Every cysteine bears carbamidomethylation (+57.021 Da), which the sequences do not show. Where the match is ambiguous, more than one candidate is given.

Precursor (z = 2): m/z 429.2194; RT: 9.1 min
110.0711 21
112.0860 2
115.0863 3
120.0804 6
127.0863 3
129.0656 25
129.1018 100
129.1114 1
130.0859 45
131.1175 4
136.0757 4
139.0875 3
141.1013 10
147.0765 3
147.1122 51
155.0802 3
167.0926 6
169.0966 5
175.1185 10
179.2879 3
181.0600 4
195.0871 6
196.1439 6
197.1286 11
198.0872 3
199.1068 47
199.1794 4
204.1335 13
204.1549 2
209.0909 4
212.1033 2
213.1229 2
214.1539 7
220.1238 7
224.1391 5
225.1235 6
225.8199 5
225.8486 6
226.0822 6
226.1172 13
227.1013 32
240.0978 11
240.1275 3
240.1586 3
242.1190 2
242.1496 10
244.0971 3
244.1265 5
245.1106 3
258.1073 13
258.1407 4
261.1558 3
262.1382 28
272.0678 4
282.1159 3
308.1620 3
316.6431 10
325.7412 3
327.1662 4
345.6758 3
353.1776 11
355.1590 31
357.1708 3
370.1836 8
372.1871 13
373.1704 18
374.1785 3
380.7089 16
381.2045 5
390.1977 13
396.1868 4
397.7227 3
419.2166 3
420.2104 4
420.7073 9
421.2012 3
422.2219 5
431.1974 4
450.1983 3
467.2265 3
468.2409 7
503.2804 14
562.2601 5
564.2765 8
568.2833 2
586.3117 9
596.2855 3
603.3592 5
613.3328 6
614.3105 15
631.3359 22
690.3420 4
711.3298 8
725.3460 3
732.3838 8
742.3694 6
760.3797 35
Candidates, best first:
- PEQLQDK (confidence 99%)
PTMs: none; Molecular formula: C36H60N10O14; Source protein: Importin subunit beta-1 (KPNB1, Q14974); Organism: Homo sapiens; Measured neutral mass: 856.424 Da; Peptide ends: one end was not made by the enzyme; Residues whose order the peaks leave open: none
Interpreted peaks:
y1: 147.1122
y2: 262.1382
y3: 390.1977
y4: 503.2804
y5: 631.3359
y6: 760.3797
b2: 227.1013
b3: 355.1590
b4: 468.2409
b6: 711.3298
y1-H2O: 129.1018
y1-NH3: 130.0859
y2-H2O: 244.1265
y2-NH3: 245.1106
y3-H2O: 372.1871
y3-NH3: 373.1704
y5-H2O: 613.3328
y5-NH3: 614.3105
y6-H2O: 742.3694
b2-H2O: 209.0909
a2: 199.1068
a3: 327.1662
p-H2O++: 420.2104
p-NH3++: 420.7073
int. QL-CO: 214.1539
int. EQ-H2O: 240.0978
int. QL: 242.1496
int. EQ: 258.1073

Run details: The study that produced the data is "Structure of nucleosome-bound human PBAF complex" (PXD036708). The sample comes from Homo sapiens. Recorded for this sample: strain: Expi293F; material: purified recombinant PBAF complex bound to acetylated nucleosome; treatment: DSS cross-linking with ADP-BeF3. Proteins were subjected to digestion with trypsin. MS/MS on Q Exactive, fragmentation by HCD.